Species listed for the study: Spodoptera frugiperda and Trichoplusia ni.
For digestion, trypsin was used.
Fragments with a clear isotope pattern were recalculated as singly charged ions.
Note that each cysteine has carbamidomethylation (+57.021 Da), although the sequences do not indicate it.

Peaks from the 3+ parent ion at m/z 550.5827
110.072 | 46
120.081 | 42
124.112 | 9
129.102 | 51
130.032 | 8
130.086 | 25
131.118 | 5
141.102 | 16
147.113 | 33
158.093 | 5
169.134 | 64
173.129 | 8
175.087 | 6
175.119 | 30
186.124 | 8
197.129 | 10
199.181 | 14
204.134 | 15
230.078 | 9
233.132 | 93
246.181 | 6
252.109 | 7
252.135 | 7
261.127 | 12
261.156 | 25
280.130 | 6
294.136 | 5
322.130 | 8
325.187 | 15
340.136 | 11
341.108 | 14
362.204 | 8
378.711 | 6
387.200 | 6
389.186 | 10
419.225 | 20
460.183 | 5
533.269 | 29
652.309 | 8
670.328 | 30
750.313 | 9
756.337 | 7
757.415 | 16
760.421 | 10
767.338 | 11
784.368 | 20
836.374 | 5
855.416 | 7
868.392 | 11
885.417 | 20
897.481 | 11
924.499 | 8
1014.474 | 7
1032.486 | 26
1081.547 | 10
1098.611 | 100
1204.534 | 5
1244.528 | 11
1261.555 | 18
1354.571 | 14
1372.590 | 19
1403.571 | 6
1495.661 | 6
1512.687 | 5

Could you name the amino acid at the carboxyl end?
Lysine, K.

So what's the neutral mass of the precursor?
M = (m/z − 1.00728) × 3 = 1648.726 Da.

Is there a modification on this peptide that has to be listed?
Yes, it bears oxidation on M1.

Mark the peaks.
147.113,y1
204.134,y2
261.156,y3
362.204,y4
419.225,y5
533.269,y6
670.328,y7
784.368,y8
885.417,y9
1032.486,y10
1204.534,y12
1261.555,y13
261.127,b2
389.186,b3
129.102,y1-18
130.086,y1-17
186.124,y2-18
767.338,y8-17
868.392,y9-17
1014.474,y10-18
1244.528,y13-17
1372.590,y14-17
197.129,b2-64
325.187,b3-64
233.132,a2
230.078,int. GGD
252.109,int. NH
110.072,imm(H)
120.081,imm(F)

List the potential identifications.
M[Oxidation]LQGGDFTNHNGTGGK (secure, 99%)